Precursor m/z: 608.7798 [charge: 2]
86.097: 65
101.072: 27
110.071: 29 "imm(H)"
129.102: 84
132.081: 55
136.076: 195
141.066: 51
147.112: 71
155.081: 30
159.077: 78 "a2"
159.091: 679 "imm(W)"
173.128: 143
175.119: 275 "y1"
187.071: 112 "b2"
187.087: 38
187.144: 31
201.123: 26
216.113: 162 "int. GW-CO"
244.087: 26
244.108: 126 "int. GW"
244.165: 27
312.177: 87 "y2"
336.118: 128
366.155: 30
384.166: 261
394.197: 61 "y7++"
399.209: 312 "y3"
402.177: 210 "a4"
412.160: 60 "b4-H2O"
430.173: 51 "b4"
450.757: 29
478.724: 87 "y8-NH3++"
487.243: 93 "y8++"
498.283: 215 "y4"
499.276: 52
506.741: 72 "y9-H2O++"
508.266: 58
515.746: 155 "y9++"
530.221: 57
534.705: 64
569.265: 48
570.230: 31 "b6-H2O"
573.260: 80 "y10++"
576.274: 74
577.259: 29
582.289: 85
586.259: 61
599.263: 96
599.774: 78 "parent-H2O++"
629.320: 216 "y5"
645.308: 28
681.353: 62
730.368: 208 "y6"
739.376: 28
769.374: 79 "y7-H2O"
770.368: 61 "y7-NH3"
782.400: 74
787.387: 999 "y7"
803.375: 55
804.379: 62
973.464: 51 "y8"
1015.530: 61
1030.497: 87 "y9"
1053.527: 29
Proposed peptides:
- AN(deam)GWGTMVSHR 99%
Modifications: deamidation on N2 | Molecular formula: C51H77N17O16S | Monoisotopic mass: 1215.5455 Da | Backbone bonds with an ion: 10 of 10 | Protein: Enolase (PSYICH_LOCUS12029, A0A9P0GK15) | Organism: Psylliodes chrysocephalus | Precursor neutral mass: 1215.545 Da | Residues whose order the peaks leave open: none

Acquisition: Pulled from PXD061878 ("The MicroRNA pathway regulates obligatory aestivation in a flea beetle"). The sample under study is from Psylliodes chrysocephalus. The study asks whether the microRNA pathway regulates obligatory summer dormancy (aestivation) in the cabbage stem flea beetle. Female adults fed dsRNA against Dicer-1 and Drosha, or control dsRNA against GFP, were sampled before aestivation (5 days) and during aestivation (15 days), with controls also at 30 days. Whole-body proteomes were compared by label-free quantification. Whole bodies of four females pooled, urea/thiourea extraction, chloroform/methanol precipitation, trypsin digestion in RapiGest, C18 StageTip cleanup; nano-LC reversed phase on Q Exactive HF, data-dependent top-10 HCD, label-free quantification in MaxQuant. Conditions of this sample: material: whole body, adult females (pool of 4). Peptides were generated by digestion with trypsin. Fragmentation by HCD.